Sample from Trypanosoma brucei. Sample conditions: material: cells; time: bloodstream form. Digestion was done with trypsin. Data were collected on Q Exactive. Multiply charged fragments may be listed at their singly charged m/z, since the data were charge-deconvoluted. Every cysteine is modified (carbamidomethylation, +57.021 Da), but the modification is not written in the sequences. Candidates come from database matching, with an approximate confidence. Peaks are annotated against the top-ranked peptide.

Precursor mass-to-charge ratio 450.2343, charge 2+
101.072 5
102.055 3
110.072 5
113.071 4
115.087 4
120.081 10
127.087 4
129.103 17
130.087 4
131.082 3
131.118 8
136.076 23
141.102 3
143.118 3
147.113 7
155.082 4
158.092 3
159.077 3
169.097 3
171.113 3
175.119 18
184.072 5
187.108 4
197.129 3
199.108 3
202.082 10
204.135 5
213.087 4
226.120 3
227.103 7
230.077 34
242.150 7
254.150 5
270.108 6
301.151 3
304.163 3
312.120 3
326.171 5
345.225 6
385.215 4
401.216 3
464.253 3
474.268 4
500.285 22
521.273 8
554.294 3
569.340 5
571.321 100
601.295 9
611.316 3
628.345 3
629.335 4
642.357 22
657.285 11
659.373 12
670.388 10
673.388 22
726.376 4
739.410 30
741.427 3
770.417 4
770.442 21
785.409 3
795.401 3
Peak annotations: 175.119 [y1+ +R]; 345.225 [y3+ +VA]; 474.268 [y4+ +E]; 571.321 [y5+ +P]; 670.388 [y6+ +V]; 785.409 [y7+ +D]; 230.077 [b2+ +ND]; 158.092 [y1-NH3+]; 554.294 [y5-NH3+]; 312.120 [b3-NH3+]; 202.082 [a2+]; 301.151 [a3+]; 326.171 [int(VPE)]; 102.055 [imm. E]
Sequences that fit: {"NDVPEVAR": "very high, 99%"}
Modifications: none | Theoretical neutral mass: 898.4508 Da | Precursor mass error: +3.6 ppm | Share of listed intensity explained: 36% | Source protein: Alternative oxidase, mitochondrial (AOX, Q26710) | Residues: 237-244 | Species: Trypanosoma brucei | Residues the ladder does not order: V6-A7